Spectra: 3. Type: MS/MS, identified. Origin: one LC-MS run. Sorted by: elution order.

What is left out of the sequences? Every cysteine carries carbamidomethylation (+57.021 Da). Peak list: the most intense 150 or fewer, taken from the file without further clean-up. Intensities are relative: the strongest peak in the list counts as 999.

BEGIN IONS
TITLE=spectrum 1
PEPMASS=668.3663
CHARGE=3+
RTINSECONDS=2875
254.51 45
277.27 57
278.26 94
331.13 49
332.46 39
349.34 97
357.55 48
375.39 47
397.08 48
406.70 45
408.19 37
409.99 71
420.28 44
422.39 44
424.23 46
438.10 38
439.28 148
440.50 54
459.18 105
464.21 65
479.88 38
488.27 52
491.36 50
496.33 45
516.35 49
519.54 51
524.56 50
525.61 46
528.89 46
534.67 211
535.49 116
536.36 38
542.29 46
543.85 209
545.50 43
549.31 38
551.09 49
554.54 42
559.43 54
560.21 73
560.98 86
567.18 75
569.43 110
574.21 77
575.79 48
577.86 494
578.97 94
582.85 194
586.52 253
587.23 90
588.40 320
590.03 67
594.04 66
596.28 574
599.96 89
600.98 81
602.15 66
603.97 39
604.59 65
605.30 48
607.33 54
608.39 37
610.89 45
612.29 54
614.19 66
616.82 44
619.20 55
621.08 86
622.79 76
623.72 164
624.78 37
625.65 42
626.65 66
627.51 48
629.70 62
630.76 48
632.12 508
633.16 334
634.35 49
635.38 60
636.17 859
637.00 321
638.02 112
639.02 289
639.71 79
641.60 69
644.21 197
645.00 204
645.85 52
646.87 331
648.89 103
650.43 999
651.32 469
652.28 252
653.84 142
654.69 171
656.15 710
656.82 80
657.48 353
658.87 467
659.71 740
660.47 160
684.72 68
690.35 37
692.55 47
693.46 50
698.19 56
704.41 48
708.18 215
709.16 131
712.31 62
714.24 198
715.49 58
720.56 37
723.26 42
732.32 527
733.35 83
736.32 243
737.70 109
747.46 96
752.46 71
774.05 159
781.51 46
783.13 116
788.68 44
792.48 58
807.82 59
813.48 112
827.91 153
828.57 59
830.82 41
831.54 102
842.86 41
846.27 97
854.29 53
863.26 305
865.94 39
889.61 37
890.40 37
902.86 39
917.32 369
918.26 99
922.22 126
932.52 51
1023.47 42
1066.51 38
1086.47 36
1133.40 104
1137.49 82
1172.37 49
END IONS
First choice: APAAQPPAAAAPSAVGSPAAAPR[+6.0201]
Assignment confidence: 0.99
Matched peaks: 278.26 (y2), 349.34 (y3), 420.28 (y4), 439.28 (b5), 459.18 (b11 2+), 543.85 (y12 2+), 577.86 (b14-H2O 2+), 587.23 (b14 2+), 588.40 (y6), 636.17 (b15 2+), 650.43 (y15 2+), 704.41 (b8), 708.18 (b17 2+), 714.24 (y8-H2O), 732.32 (y8), 733.35 (y8 isotope), 783.13 (y18 2+), 827.91 (b20 2+), 831.54 (y9), 846.27 (b10), 863.26 (b21 2+), 917.32 (b11), 918.26 (b11 isotope), 1086.47 (y12)

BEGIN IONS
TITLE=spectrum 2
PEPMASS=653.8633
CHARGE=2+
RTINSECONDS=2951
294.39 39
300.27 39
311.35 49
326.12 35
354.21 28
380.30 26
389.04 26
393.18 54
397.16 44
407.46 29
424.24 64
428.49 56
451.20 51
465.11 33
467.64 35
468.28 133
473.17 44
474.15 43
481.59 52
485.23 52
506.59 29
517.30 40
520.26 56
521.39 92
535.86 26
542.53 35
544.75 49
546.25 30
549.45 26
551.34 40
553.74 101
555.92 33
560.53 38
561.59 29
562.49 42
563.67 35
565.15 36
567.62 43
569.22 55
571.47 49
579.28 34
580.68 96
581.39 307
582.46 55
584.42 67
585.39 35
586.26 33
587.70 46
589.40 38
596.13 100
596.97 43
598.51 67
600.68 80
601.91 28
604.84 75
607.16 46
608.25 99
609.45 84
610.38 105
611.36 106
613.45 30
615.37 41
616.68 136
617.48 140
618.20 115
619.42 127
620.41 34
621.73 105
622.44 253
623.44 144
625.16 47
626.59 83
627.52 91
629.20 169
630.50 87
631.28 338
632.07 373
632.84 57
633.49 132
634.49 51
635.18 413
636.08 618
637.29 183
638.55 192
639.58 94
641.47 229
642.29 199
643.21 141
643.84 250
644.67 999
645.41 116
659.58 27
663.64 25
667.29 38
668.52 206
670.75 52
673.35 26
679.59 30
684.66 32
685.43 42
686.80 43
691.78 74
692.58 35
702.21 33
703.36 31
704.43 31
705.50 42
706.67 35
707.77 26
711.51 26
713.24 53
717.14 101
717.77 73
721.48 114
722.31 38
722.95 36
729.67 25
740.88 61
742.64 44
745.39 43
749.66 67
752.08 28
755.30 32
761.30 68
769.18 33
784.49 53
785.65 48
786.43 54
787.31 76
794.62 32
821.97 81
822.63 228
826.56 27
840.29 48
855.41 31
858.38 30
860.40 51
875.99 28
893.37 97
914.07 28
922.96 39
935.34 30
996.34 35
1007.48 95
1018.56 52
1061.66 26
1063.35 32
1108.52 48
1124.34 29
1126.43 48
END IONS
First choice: GGNANATVTQVLR[+6.0201]
Assignment confidence: 0.99
Matched peaks: 294.39 (y2), 397.16 (b5-NH3), 468.28 (b6-NH3), 485.23 (b6), 521.39 (y4), 622.44 (y5), 644.67 (parent-H2O 2+), 685.43 (b8), 721.48 (y6), 722.31 (y6 isotope), 786.43 (b9), 822.63 (y7), 893.37 (y8), 1007.48 (y9)

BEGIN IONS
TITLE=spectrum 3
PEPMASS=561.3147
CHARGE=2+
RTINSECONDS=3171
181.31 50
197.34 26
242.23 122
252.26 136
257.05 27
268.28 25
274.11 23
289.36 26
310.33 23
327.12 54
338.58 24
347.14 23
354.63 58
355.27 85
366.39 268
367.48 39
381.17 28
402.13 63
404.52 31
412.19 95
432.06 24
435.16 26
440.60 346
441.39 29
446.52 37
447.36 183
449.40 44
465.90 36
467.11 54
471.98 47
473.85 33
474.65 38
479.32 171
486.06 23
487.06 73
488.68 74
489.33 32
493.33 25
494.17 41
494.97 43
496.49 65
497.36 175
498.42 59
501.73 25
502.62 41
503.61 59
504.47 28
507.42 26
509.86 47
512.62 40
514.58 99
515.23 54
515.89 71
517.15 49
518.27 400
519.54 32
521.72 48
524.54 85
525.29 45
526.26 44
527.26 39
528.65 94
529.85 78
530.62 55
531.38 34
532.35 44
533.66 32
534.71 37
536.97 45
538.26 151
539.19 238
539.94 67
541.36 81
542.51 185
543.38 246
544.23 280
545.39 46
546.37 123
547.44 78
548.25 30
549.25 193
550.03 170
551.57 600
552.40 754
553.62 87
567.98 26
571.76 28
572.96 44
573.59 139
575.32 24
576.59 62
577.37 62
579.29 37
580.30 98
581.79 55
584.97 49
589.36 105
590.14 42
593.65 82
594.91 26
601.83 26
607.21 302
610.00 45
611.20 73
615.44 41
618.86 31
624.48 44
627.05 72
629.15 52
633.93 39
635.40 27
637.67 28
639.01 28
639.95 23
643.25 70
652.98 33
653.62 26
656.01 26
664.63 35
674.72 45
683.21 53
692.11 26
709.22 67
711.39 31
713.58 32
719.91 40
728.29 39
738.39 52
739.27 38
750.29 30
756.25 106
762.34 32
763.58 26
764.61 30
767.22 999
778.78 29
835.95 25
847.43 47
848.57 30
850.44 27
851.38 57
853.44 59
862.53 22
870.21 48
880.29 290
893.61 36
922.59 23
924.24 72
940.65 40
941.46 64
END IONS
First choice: AGIICQLNAR[+6.0201]
Assignment confidence: 0.99
Matched peaks: 242.23 (b3), 252.26 (y2), 355.27 (b4), 366.39 (y3), 367.48 (y3 isotope), 440.60 (y7 2+), 479.32 (y4), 497.36 (y8 2+ or b5-H2O), 515.23 (b5), 552.40 (parent-H2O 2+), 607.21 (y5), 643.25 (b6), 756.25 (b7), 767.22 (y6), 880.29 (y7), 941.46 (b9)

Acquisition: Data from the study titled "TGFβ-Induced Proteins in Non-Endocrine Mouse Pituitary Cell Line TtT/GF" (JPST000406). The sample was obtained from Mus musculus. The sample: strain: TtT/GF; material: cultured cells; silac mix: vehicle (light) and TGFβ (heavy); fraction: fraction 24. Digestion enzyme: trypsin. The mass spectrometer used for acquisition was LTQ Orbitrap. Fragments were measured at unit resolution, so match them within 0.5 m/z.